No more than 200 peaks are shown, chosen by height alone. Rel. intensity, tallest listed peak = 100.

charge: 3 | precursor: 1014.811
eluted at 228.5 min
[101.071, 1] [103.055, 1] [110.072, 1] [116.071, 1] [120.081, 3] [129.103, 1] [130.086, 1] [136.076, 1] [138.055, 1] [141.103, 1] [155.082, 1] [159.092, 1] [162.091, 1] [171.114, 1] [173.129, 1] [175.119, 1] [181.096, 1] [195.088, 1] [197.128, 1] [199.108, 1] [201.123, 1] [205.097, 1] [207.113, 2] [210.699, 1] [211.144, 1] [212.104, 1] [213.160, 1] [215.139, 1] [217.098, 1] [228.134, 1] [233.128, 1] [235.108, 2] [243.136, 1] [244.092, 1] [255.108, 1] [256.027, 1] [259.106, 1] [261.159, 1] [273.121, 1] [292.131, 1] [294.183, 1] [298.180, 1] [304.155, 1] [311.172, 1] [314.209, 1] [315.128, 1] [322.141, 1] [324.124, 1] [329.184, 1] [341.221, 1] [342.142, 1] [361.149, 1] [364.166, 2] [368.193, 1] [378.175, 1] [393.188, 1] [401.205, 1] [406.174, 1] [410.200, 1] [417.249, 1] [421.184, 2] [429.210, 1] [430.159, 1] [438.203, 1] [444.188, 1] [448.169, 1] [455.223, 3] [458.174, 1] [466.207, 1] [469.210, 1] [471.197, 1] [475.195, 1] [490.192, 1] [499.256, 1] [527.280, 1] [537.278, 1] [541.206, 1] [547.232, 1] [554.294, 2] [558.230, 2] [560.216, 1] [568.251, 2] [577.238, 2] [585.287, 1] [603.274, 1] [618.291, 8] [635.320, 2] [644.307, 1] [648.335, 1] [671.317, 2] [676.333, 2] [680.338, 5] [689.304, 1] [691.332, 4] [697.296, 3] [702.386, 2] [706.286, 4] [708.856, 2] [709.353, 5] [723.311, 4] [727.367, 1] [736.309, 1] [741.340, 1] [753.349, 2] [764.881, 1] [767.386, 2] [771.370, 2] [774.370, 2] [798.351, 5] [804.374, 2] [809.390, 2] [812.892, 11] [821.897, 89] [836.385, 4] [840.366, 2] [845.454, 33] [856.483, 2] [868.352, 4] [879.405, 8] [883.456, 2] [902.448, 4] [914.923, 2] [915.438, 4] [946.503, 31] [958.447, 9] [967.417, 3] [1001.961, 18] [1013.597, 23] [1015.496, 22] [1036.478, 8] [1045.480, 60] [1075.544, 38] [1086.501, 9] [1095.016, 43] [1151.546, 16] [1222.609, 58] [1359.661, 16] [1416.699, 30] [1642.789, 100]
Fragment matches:
  175.12 y1 +R
  417.25 y3 +IE
  635.32 y4 +W(diox)
  845.45 y6 +PI
  946.50 y7 +T
  1075.54 y8 +E
  1222.61 y9 +F
  1359.66 y10 +H
  680.34 y10²⁺
  1416.70 y11 +G
  708.86 y11²⁺
  1642.79 y13 +PE
  821.90 y13²⁺
  879.41 y14²⁺ +D
  914.92 y15²⁺ +A
  958.45 y16²⁺ +S
  1001.96 y17²⁺ +S
  1045.48 y18²⁺ +S
  1095.02 y19²⁺ +V
  1151.55 y20²⁺ +L
  235.11 b2 +FS
  469.21 b4 +FS
  618.29 y4-NH3
  812.89 y13-H2O²⁺
  1036.48 y18-H2O²⁺
  1086.50 y19-NH3²⁺
  217.10 b2-H2O
  364.17 b3-H2O
  723.31 b7-H2O
  836.39 b8-H2O
  207.11 a2
  171.11 internal-TP-CO
  181.10 internal-TP-H2O
  195.09 internal-GH
  197.13 internal-TL-H2O
  199.11 internal-TP
  211.14 internal-PI
  213.16 internal-LV
  215.14 internal-TL
  243.14 internal-IE
  255.11 internal-GNT-H2O
  259.11 internal-SGN
  273.12 internal-GNT
  292.13 internal-FSG
  311.17 internal-NTL-H2O
  314.21 internal-TLV
  322.14 internal-SFS
  329.18 internal-NTL
  406.17 internal-FSGN
  421.18 internal-PEGH
  471.20 internal-EGHF
  568.25 internal-PEGHF
  697.30 internal-PEGHFE
  110.07 imm(H)
  120.08 imm(F)
  159.09 imm(W)
Putative IDs:
1. FSFSGNTLVSSSADPEGHFETPIW(diox)IER, strong, 85%
Calculated monoisotopic mass: 3041.4043 Da; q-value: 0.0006; Organism: Homo sapiens; Neutral mass: 3041.411 Da

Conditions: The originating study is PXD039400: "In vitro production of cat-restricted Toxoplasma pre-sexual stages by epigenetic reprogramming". Organisms in this study: Homo sapiens and Toxoplasma gondii RH. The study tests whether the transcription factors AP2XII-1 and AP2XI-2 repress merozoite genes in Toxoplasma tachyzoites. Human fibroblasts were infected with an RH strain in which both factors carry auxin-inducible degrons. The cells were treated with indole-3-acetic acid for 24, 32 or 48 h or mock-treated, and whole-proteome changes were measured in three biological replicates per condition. Sample details: strain: RH AP2XII-1 mAID / AP2XI-2 mAID; material: infected human foreskin fibroblast cells; genotype: AP2XII-1 and AP2XI-2 conditional double knockdown (auxin-inducible degron); treatment: indole-3-acetic acid (AP2 depletion); time: 48 h; medium: DMEM with 10% fetal bovine serum. Digestion: trypsin. The instrument was Q Exactive HF.